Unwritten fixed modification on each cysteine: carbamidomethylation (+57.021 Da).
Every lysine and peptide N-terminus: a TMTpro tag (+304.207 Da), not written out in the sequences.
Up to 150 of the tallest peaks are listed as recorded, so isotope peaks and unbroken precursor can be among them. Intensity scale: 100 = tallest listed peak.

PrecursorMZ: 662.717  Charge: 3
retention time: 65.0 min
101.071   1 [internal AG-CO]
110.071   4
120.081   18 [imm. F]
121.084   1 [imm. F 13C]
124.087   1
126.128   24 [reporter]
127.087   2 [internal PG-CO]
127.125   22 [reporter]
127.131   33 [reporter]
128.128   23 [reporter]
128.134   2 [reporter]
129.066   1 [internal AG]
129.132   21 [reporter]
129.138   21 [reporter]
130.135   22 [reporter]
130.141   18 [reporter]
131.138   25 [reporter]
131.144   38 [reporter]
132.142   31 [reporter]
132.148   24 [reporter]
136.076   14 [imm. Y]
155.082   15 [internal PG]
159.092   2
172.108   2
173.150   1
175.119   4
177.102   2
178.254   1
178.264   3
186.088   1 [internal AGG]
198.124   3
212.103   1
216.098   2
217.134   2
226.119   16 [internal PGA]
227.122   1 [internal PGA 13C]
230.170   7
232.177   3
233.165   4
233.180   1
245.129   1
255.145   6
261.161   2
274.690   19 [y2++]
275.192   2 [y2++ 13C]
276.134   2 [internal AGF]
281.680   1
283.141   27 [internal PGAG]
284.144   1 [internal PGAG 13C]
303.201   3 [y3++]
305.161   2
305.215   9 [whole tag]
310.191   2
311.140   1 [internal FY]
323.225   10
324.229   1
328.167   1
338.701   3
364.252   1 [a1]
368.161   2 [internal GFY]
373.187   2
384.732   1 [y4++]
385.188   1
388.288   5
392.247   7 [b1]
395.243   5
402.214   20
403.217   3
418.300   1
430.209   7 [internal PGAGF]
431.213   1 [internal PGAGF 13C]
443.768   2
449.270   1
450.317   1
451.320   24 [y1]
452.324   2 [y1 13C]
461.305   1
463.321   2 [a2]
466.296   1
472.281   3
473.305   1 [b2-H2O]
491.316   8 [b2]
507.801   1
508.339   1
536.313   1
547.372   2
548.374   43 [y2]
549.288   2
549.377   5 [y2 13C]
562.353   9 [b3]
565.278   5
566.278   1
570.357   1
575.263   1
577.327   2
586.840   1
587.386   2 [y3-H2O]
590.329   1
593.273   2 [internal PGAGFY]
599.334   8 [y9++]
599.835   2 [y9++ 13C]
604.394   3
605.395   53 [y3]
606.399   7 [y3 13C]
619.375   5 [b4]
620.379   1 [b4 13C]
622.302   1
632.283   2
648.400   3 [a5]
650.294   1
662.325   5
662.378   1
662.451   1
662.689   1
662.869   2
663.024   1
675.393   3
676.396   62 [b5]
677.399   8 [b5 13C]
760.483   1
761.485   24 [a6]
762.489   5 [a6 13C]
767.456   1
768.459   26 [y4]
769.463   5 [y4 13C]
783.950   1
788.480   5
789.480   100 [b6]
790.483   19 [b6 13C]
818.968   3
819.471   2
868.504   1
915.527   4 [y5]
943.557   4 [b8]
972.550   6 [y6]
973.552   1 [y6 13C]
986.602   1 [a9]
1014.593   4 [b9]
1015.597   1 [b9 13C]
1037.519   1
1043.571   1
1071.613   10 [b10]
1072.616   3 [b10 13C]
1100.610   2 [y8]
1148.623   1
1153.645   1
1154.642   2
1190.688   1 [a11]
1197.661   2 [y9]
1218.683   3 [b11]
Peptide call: SVAGGLPGAGFYGPK - near certain, 99%
Mods: only the fixed ones
Chemical formula: C80[13C]14H146N18[15N]4O24
Theoretical neutral mass: 1985.1231 Da
Share of listed intensity explained: 84%
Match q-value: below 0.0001
Organism: Mus musculus

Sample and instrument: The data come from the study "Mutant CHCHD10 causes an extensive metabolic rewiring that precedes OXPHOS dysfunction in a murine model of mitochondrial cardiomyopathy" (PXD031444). organism=Mus musculus. Sample details: material: heart. Peptides were produced with trypsin as the protease. Fragmentation by HCD; spectra measured on Orbitrap Fusion Lumos.